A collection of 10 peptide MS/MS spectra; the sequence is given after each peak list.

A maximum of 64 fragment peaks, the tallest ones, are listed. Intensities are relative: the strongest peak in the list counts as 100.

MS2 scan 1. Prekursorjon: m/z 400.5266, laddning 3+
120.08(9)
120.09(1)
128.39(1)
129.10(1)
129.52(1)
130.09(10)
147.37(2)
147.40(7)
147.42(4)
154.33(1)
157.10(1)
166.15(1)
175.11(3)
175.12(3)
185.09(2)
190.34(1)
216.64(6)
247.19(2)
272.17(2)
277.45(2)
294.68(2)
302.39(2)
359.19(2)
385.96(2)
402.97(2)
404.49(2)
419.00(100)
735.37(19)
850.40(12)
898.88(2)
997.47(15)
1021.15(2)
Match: TTFDTSDTRR
Posterior probability: 0.99
Also possible: n/a
Observed mass: 1198.558 Da
Residues whose order the peaks leave open: T5-D7, T8-R9
Peak labels: {"120.08": "imm F", "175.11": "a2", "175.12": "y1", "185.09": "b2-H2O", "216.64": "y3^2", "359.19": "y6-H2O^2", "735.37": "y6", "850.40": "y7", "997.47": "y8"}

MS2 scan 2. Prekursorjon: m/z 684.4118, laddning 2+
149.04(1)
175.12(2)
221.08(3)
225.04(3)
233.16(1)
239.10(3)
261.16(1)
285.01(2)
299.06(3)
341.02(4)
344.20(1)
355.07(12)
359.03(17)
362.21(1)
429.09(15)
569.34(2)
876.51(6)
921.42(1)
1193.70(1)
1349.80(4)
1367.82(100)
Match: LFTLPARPIPSR
Posterior probability: 0.90
Also possible: n/a
Observed mass: 1366.809 Da
Residues whose order the peaks leave open: L1-F2, L4-R7, P8-S11
Peak labels: {"175.12": "y1", "233.16": "a2", "261.16": "b2", "344.20": "b3-H2O", "362.21": "b3", "569.34": "y5", "876.51": "y8-NH3", "1193.70": "b11", "1367.82": "precursor"}

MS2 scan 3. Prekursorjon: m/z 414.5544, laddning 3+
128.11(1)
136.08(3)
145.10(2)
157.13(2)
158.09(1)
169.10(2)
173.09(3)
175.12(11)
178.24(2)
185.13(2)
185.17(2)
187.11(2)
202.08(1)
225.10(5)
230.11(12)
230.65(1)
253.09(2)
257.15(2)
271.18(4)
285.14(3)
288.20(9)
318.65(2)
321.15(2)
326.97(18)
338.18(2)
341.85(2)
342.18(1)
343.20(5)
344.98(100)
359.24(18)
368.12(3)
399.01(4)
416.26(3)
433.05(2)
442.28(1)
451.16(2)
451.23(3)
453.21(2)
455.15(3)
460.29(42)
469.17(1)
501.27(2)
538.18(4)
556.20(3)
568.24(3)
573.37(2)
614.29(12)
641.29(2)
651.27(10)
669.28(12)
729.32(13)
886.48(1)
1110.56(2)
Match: LSHDDTLTAIR
Posterior probability: 0.99
Also possible: n/a
Observed mass: 1240.641 Da
Residues whose order the peaks leave open: L1-H3
Peak labels: {"158.09": "y1-NH3", "175.12": "y1", "230.65": "y4^2", "271.18": "y2-NH3", "288.20": "y2", "338.18": "b3", "359.24": "y3", "368.12": "HDD internal", "442.28": "y4-H2O", "453.21": "b4", "455.15": "SHDD internal", "460.29": "y4", "469.17": "HDDT internal", "568.24": "b5", "573.37": "y5", "641.29": "a6", "651.27": "b6-H2O", "669.28": "b6", "1110.56": "y10-H2O"}

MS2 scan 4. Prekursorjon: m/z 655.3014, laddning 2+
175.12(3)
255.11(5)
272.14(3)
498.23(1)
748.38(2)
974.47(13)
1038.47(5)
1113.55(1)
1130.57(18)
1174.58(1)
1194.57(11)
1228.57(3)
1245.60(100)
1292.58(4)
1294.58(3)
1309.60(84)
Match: DRPEM[Oxidation]AYQQR
Posterior probability: 0.90
Also possible: n/a
Observed mass: 1308.588 Da
Residues whose order the peaks leave open: P3-E4, M5-Q9
Peak labels: {"175.12": "y1", "255.11": "b2-NH3", "272.14": "b2", "498.23": "b4", "748.38": "y6-CH4SO", "974.47": "y8-CH4SO", "1038.47": "y8", "1130.57": "y9-CH4SO", "1194.57": "y9", "1309.60": "precursor"}

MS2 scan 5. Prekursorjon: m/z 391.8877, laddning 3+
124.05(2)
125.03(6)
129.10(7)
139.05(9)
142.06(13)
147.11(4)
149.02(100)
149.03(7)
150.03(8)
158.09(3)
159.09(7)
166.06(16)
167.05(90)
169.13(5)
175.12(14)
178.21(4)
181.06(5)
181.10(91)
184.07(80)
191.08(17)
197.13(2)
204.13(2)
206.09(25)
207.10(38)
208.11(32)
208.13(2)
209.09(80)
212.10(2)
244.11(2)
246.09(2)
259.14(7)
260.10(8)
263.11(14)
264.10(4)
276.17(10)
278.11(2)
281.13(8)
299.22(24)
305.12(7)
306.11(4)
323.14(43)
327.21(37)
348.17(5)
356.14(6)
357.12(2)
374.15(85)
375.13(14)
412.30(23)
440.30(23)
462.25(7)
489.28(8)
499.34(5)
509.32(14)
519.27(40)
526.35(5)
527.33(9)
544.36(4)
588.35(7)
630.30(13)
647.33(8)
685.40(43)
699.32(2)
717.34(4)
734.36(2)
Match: RGIISQGWTR
Posterior probability: 0.99
Also possible: n/a
Observed mass: 1172.641 Da
Residues whose order the peaks leave open: R1-I3
Peak labels: {"158.09": "y1-NH3", "159.09": "imm W", "175.12": "y1", "259.14": "y2-NH3", "276.17": "y2", "299.22": "a3", "327.21": "b3", "412.30": "a4", "440.30": "b4", "462.25": "y3", "499.34": "a5", "509.32": "b5-H2O", "519.27": "y4", "527.33": "b5", "630.30": "y5-NH3", "647.33": "y5", "734.36": "y6"}

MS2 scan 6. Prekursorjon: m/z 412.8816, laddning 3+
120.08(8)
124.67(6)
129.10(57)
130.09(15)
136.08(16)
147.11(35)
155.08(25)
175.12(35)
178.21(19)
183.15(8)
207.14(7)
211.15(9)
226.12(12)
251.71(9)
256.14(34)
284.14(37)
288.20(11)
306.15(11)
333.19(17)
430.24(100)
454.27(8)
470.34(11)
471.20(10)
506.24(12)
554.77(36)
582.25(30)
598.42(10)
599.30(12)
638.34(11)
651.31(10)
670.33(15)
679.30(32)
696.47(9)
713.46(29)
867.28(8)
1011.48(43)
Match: KPGANMAHPWK
Posterior probability: 0.99
Also possible: n/a
Observed mass: 1235.623 Da
Residues whose order the peaks leave open: G3-M6
Peak labels: {"129.10": "y1-H2O", "130.09": "y1-NH3", "147.11": "y1", "155.08": "PG internal", "226.12": "b5-NH3^2", "256.14": "PW-CO internal", "284.14": "PW internal", "333.19": "y2", "430.24": "y3", "471.20": "PGANM internal", "506.24": "y9^2", "554.77": "y10^2", "599.30": "b6", "638.34": "y5", "670.33": "b7", "1011.48": "y9"}

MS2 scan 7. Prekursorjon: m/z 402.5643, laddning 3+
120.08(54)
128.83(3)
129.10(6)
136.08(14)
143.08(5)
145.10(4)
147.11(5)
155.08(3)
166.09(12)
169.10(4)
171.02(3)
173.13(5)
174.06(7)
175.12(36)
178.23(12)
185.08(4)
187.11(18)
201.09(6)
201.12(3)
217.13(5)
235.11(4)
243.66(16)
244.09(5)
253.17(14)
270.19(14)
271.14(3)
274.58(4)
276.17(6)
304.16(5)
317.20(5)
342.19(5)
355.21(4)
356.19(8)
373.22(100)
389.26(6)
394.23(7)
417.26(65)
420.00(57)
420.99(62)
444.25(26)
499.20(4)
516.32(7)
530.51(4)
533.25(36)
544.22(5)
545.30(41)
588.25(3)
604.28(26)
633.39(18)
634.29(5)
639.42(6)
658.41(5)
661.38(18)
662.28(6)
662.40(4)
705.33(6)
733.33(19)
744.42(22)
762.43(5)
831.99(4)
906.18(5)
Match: LRFPFTAPTR
Posterior probability: 0.99
Also possible: n/a
Observed mass: 1204.671 Da
Residues whose order the peaks leave open: L1-R2, P4-F5
Peak labels: {"120.08": "imm F", "169.10": "AP internal", "175.12": "y1", "187.11": "y3^2", "253.17": "b2-NH3", "270.19": "b2", "276.17": "y2", "355.21": "y3-H2O", "356.19": "y3-NH3", "373.22": "y3", "389.26": "a3", "417.26": "b3", "444.25": "y4", "545.30": "y5", "633.39": "a5", "661.38": "b5", "744.42": "b6-H2O", "762.43": "b6"}

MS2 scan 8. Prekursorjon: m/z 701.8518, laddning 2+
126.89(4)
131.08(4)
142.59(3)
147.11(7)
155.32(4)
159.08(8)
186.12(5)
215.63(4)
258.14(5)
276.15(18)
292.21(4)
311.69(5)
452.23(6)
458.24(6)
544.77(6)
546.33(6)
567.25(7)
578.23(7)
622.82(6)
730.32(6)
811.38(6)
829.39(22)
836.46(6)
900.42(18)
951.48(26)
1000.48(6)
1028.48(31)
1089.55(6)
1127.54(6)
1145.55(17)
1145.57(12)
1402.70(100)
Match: SAVGHDYVAQVEK
Posterior probability: 0.99
Also possible: n/a
Observed mass: 1401.689 Da
Residues whose order the peaks leave open: S1-A2
Peak labels: {"131.08": "a2", "147.11": "y1", "159.08": "b2", "258.14": "b3", "276.15": "y2", "452.23": "b5", "544.77": "y9^2", "567.25": "b6", "622.82": "y11^2", "730.32": "b7", "811.38": "b8-H2O", "829.39": "b8", "836.46": "y7", "900.42": "b9", "951.48": "y8", "1000.48": "a10", "1028.48": "b10", "1127.54": "b11", "1145.55": "y10", "1402.70": "precursor"}

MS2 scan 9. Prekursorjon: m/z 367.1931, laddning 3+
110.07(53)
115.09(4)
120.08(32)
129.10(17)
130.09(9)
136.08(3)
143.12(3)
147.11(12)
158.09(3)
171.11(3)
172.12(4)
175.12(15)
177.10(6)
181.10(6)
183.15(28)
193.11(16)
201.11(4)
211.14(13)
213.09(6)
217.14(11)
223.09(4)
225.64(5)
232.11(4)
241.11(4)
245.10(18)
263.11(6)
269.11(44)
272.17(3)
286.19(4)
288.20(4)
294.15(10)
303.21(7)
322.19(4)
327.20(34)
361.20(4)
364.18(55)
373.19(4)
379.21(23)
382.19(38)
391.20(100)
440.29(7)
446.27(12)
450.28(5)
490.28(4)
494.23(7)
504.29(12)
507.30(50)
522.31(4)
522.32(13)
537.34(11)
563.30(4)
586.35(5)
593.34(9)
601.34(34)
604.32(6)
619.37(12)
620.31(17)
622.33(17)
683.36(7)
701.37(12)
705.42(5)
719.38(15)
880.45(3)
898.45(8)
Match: NPASHFGTLR
Posterior probability: 0.90
Also possible: n/a
Observed mass: 1098.557 Da
Residues whose order the peaks leave open: N1-H5, G7-T8
Peak labels: {"110.07": "imm H", "120.08": "imm F", "158.09": "y1-NH3", "175.12": "y1", "288.20": "y2", "446.27": "y4", "593.34": "y5"}

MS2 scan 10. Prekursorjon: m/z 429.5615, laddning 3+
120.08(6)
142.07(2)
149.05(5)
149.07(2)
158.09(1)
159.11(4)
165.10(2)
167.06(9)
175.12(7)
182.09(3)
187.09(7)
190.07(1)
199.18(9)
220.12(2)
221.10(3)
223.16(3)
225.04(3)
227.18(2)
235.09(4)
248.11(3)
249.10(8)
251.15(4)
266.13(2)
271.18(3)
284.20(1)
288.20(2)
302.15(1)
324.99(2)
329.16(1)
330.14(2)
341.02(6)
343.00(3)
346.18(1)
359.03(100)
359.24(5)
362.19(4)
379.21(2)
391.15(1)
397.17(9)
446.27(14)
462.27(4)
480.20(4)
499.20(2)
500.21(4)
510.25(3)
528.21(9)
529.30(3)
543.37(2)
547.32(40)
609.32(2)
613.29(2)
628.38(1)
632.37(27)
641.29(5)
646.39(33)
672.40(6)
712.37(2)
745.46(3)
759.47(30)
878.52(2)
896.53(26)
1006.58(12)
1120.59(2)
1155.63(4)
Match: MMQHLVTSALR
Posterior probability: 0.99
Also possible: n/a
Observed mass: 1285.663 Da
Residues whose order the peaks leave open: M2-Q3
Peak labels: {"158.09": "y1-NH3", "175.12": "y1", "223.16": "HL-CO internal", "235.09": "a2", "251.15": "HL internal", "266.13": "QH internal", "271.18": "y2-NH3", "288.20": "y2", "359.24": "y3", "379.21": "QHL internal", "391.15": "b3", "397.17": "MQH internal", "446.27": "y4", "500.21": "a4", "510.25": "MQHL internal", "528.21": "b4", "547.32": "y5", "613.29": "a5", "628.38": "y6-H2O", "641.29": "b5", "646.39": "y6", "759.47": "y7", "878.52": "y8-H2O", "896.53": "y8", "1006.58": "y9-H2O", "1155.63": "y10"}

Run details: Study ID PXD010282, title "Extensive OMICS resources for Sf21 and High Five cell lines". The study covers Spodoptera frugiperda and Trichoplusia ni. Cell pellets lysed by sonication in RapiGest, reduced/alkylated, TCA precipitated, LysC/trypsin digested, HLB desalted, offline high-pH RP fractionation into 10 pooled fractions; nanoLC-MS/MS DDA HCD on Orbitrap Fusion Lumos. Digested with trypsin. Fragments with a clear isotope pattern were recalculated as singly charged ions.